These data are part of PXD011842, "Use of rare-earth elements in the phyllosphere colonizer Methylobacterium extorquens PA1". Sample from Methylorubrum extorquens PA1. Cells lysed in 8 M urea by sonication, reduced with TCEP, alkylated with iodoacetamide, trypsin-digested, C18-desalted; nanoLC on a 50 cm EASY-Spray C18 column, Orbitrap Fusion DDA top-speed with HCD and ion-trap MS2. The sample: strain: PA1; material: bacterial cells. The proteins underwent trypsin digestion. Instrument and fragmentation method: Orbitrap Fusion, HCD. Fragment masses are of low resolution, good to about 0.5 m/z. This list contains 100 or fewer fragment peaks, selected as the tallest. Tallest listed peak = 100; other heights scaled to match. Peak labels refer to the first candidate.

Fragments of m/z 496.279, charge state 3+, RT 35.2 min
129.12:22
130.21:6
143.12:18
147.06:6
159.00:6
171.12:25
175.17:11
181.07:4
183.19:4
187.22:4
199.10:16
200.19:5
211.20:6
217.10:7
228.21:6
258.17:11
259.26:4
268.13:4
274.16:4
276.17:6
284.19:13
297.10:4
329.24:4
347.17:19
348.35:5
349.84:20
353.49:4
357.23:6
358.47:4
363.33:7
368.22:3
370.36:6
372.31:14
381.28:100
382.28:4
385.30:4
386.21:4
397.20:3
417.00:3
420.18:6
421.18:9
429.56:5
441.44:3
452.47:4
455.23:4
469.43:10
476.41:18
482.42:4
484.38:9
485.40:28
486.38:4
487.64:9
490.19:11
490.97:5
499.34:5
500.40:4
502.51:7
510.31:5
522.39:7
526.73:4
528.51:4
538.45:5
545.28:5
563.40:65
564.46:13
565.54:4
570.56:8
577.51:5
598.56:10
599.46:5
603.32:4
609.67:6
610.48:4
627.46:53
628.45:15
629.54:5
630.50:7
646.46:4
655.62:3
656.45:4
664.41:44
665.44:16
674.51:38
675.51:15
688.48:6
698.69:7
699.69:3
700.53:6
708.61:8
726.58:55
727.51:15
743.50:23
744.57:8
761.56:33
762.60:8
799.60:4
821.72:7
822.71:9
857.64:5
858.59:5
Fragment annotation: 175.17 [y1] | 276.17 [y2] | 347.17 [y3] | 476.41 [y4] | 563.40 [y5] | 664.41 [y6] | 761.56 [y7] | 381.28 [y7++] | 129.12 [b2] | 370.36 [b4] | 469.43 [b5] | 627.46 [b7] | 726.58 [b8] | 258.17 [y2-H2O] | 329.24 [y3-H2O] | 372.31 [y7-H2O++] | 564.46 [y5 isotope] | 628.45 [b7 isotope] | 665.44 [y6 isotope] | 727.51 [b8 isotope] | 762.60 [y7 isotope]
Best hit: AGLKVTGVPTSEATR
Reliability: very strong, 99%
Calculated mass: 1485.8151 Da
Cleavages seen: 11 of 14
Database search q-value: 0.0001
From protein: Ribose-5-phosphate isomerase A (rpiA, A9W537)
Protein positions: 45-59
Taxon: Methylorubrum extorquens
Order not shown by the fragments: A1-G2, L3-K4, T6-G7